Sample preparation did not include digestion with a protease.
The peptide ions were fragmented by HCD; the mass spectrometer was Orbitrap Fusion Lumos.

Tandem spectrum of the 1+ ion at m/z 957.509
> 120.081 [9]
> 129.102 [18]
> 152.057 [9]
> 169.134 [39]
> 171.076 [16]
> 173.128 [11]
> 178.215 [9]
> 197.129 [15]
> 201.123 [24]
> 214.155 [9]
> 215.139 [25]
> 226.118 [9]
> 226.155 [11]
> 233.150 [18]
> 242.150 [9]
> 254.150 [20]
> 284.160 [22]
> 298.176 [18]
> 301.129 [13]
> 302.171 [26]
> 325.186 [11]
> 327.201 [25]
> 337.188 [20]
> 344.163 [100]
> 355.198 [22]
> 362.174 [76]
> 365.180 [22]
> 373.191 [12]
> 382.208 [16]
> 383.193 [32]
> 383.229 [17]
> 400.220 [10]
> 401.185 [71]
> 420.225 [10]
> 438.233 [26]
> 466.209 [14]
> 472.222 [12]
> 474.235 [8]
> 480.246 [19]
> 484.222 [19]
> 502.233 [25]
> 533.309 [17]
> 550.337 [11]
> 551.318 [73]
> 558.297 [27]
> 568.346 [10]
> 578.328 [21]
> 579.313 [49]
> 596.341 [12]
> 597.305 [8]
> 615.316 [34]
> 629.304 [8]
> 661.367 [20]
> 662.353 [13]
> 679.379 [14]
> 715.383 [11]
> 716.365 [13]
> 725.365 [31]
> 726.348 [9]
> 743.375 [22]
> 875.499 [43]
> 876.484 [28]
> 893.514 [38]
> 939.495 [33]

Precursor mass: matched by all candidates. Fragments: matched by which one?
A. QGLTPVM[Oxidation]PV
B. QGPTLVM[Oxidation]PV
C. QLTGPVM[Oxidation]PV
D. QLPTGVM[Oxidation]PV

Final answer: C, QLTGPVM[Oxidation]PV.

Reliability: 99%
Peak annotations:
197.129 → y2-H2O
214.155 → a2
215.139 → y2
242.150 → b2
254.150 → int(GPV)
298.176 → y3-CH4SO
344.163 → y3-H2O
355.198 → int(TGPV)
362.174 → y3
382.208 → b4-H2O
383.193 → b4-NH3
400.220 → b4
401.185 → int(GPVM[Oxidation])
480.246 → b5-NH3
551.318 → y6-CH4SO
558.297 → y5
568.346 → a6
578.328 → b6-H2O
579.313 → b6-NH3
596.341 → b6
615.316 → y6
679.379 → b7-CH4SO
715.383 → a7
716.365 → y7
725.365 → b7-H2O
726.348 → b7-NH3
743.375 → b7
893.514 → p-CH4SO
939.495 → p-H2O